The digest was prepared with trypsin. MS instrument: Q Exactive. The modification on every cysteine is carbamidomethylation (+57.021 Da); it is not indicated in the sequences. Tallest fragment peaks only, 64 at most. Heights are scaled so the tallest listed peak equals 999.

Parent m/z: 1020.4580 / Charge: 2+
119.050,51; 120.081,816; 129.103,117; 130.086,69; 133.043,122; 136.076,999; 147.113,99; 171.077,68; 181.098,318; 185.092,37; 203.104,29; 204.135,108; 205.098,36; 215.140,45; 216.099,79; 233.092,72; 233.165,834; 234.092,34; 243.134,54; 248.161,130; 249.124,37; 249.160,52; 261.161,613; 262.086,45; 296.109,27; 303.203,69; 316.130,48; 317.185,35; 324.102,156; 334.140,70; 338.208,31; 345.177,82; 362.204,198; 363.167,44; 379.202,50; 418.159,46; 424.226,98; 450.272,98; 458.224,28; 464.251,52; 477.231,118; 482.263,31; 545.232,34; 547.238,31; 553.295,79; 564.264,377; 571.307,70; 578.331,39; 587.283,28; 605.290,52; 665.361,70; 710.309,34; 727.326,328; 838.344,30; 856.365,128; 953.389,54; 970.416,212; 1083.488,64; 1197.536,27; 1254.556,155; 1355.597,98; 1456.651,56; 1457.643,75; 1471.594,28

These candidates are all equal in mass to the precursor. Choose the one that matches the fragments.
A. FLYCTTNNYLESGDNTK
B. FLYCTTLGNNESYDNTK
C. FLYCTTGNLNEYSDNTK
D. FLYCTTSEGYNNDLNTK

Candidate C.

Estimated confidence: almost certain
Annotated peaks:
| m/z | ion |
|---|---|
| 147.113 | y1 |
| 248.161 | y2 |
| 362.204 | y3 |
| 477.231 | y4 |
| 564.264 | y5 |
| 727.326 | y6 |
| 856.365 | y7 |
| 970.416 | y8 |
| 1083.488 | y9 |
| 1197.536 | y10 |
| 1254.556 | y11 |
| 1355.597 | y12 |
| 1456.651 | y13 |
| 261.161 | b2 |
| 424.226 | b3 |
| 129.103 | y1-H2O |
| 130.086 | y1-NH3 |
| 345.177 | y3-NH3 |
| 547.238 | y5-NH3 |
| 710.309 | y6-NH3 |
| 838.344 | y7-H2O |
| 953.389 | y8-NH3 |
| 233.165 | a2 |
| 185.092 | int. TT-H2O |
| 203.104 | int. TT |
| 216.099 | int. NT |
| 234.092 | int. CT-CO |
| 262.086 | int. CT |
| 296.109 | int. YC-CO |
| 324.102 | int. YC |
| 418.159 | int. SDNT |
| 120.081 | F immonium |
| 133.043 | C(cam) immonium |
| 136.076 | Y immonium |
| 1457.643 | y13+i |